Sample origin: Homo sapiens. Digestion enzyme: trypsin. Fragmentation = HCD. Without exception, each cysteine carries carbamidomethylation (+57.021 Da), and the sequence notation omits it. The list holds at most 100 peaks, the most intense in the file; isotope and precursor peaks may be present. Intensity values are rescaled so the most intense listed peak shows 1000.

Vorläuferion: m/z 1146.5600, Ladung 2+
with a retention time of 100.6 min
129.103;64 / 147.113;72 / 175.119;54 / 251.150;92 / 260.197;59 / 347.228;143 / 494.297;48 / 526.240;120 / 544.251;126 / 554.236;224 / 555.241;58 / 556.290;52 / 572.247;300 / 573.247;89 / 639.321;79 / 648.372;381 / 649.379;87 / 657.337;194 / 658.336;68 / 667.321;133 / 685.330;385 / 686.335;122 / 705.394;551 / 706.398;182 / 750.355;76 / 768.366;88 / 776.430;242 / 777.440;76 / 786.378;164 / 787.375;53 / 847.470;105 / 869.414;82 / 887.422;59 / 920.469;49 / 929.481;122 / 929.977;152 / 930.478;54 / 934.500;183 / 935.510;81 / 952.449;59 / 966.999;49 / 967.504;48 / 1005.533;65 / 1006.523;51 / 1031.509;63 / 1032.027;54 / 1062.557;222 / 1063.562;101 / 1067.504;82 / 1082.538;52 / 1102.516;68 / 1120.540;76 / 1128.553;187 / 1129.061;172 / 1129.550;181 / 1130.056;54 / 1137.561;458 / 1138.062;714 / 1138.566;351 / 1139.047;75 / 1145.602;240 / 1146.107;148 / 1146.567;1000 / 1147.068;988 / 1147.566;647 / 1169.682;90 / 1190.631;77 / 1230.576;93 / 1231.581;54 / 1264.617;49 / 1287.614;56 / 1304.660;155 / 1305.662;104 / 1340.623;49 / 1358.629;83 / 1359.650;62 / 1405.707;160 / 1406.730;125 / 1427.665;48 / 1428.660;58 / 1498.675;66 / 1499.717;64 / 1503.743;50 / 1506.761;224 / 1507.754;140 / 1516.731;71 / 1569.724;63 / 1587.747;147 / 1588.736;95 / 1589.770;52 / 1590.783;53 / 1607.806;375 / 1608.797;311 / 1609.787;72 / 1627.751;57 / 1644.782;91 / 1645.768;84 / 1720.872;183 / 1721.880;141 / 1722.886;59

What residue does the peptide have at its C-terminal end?
K = lysine.

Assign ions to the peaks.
{"147.11": "y_1 +K", "260.20": "y_2 +L", "347.23": "y_3 +S", "494.30": "y_4 +F", "648.37": "y_6 +PG", "705.39": "y_7 +G", "776.43": "y_8 +A", "847.47": "y_9 +A", "934.50": "y_10 +S", "1005.53": "y_11 +A", "1062.56": "y_12 +G", "1190.63": "y_13 +Q", "1304.66": "y_14 +N", "1405.71": "y_15 +T", "1506.76": "y_16 +T", "1607.81": "y_17 +T", "1720.87": "y_18 +L", "929.48": "y_19^2 +H", "1031.51": "y_21^2 +GF", "572.25": "b_5", "685.33": "b_6 +L", "786.38": "b_7 +T", "887.42": "b_8 +T", "1102.52": "b_10 +TN", "1230.58": "b_11 +Q", "1287.61": "b_12 +G", "1358.63": "b_13 +A", "1587.75": "b_16 +SAA", "1644.78": "b_17 +G", "129.10": "y_1-H2O", "920.47": "y_19-H2O^2", "554.24": "b_5-H2O", "667.32": "b_6-H2O", "768.37": "b_7-H2O", "869.41": "b_8-H2O", "1340.62": "b_13-H2O", "1427.67": "b_14-H2O", "1498.68": "b_15-H2O", "1569.72": "b_16-H2O", "1627.75": "b_17-NH3", "544.25": "a_5", "657.34": "a_6", "1137.56": "parent-H2O^2", "1138.06": "parent-NH3^2", "1146.57": "parent^2", "251.15": "HL internal", "555.24": "b_5-H2O isotope", "573.25": "b_5 isotope", "649.38": "y_6 isotope", "658.34": "a_6 isotope", "686.34": "b_6 isotope", "706.40": "y_7 isotope", "787.38": "b_7 isotope", "929.98": "y_19^2 isotope", "930.48": "y_19^2 2nd isotope", "935.51": "y_10 isotope", "1063.56": "y_12 isotope", "1138.57": "parent-NH3^2 isotope", "1147.07": "parent^2 isotope", "1147.57": "parent^2 2nd isotope", "1231.58": "b_11 isotope", "1305.66": "y_14 isotope", "1428.66": "b_14-H2O isotope", "1507.75": "y_16 isotope", "1608.80": "y_17 isotope", "1609.79": "y_17 2nd isotope", "1721.88": "y_18 isotope", "1722.89": "y_18 2nd isotope"}

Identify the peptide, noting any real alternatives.
1) ETGFHLTTTNQGASAAGPGFSLK (confidence 0.99)

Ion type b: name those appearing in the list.
b5, b6, b7, b8, b10, b11, b12, b13, b16 and b17.